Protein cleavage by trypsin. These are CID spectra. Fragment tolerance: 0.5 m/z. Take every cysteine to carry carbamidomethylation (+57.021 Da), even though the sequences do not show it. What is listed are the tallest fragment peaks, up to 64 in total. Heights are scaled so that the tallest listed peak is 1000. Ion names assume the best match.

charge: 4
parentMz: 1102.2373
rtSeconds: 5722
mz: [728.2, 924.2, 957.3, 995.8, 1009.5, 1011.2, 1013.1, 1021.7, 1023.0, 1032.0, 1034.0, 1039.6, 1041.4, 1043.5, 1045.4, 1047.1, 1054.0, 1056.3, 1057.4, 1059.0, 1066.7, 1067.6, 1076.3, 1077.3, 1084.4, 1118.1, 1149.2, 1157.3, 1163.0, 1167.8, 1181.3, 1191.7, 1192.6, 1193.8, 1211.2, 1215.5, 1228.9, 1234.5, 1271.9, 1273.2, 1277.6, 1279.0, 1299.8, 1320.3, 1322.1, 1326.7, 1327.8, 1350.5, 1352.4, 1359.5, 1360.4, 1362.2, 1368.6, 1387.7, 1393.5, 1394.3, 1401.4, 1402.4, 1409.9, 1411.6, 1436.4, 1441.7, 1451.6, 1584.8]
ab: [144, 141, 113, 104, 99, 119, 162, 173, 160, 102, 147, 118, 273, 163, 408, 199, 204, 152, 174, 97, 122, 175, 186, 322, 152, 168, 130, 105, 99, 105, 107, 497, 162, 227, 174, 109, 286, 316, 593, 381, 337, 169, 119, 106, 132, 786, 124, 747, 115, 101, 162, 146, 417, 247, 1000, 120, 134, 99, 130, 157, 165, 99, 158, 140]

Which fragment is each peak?
y8 1077.3 | y17++ 1118.1 | y18++ +F 1191.7 | y19++ +Y 1273.2 | y22++ +VQE 1451.6 | y29+++ 1277.6 | y30+++ +F 1326.7 | y31+++ +A 1350.5 | y32+++ +E 1393.5 | b16++ 1013.1 | b19++ +FEE 1215.5 | b32+++ 1368.6

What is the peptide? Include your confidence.
* VEEAFEEEEFHEVQEYFEEEEFHEVEEFIRVEER, probability 99%

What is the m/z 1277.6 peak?
m/z 1277.6: y29+++, the last 29 residues (EEEEFHEVQEYFEEEEFHEVEEFIRVEER), charge 3+.